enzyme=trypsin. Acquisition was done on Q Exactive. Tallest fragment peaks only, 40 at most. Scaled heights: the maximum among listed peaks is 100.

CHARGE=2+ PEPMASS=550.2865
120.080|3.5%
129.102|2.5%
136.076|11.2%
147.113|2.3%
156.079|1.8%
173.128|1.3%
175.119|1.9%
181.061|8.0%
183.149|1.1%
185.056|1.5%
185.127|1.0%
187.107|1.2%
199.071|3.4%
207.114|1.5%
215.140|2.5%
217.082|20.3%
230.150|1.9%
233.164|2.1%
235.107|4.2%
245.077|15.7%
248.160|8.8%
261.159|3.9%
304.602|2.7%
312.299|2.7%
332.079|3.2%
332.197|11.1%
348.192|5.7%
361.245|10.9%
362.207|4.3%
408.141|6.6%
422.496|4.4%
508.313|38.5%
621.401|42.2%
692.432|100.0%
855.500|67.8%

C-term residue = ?
It is lysine (K).

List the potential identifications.
* DEYAIFLTK: 99%

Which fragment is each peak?
| m/z | ion |
|---|---|
| 147.113 | y(1) |
| 248.160 | y(2) |
| 361.245 | y(3) |
| 508.313 | y(4) |
| 621.401 | y(5) |
| 692.432 | y(6) |
| 855.500 | y(7) |
| 245.077 | b(2) |
| 408.141 | b(3) |
| 129.102 | y(1)-H2O |
| 230.150 | y(2)-H2O |
| 217.082 | a(2) |
| 185.127 | internal AI |
| 207.114 | internal YA-CO |
| 215.140 | internal LT |
| 233.164 | internal IF-CO |
| 235.107 | internal YA |
| 261.159 | internal IF |
| 332.197 | internal AIF |
| 348.192 | internal YAI |
| 362.207 | internal FLT |
| 120.080 | imm F |
| 136.076 | imm Y |

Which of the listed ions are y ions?
y1, y2, y3, y4, y5, y6 and y7.